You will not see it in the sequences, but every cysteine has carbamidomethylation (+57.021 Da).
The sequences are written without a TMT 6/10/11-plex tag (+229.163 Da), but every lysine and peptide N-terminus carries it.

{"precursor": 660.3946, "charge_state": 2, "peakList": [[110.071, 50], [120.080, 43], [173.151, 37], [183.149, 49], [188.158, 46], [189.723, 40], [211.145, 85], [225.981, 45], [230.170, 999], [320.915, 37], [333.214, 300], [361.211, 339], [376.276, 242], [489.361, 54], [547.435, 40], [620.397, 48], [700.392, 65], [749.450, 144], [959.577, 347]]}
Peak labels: 230.170 -> whole tag, 959.577 -> y6, 361.211 -> b1, 333.214 -> a1, 376.276 -> y1, 749.450 -> y4, 211.145 -> internal-PL, 700.392 -> b4, 489.361 -> y2, 183.149 -> internal-PL-CO, 620.397 -> y3
Rank 1: MPLEMLK (prob. 99%)
Elemental formula: C54[13C]8H108N10[15N]2O14S2
Calculated monoisotopic mass: 1318.7758 Da
Matched intensity: 89%
Backbone bonds with an ion: 5 of 6
From protein: Polyphosphoinositide phosphatase (FIG4, Q92562)
Location: 184-190
Observed mass: 1318.775 Da

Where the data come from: In terms of species, the sample is from Homo sapiens. The sample: material: lysate mix of HEK293, K-562, HepG2 cells and placenta; method: kinobeads pull-down, TMT labelled. For digestion, trypsin was used.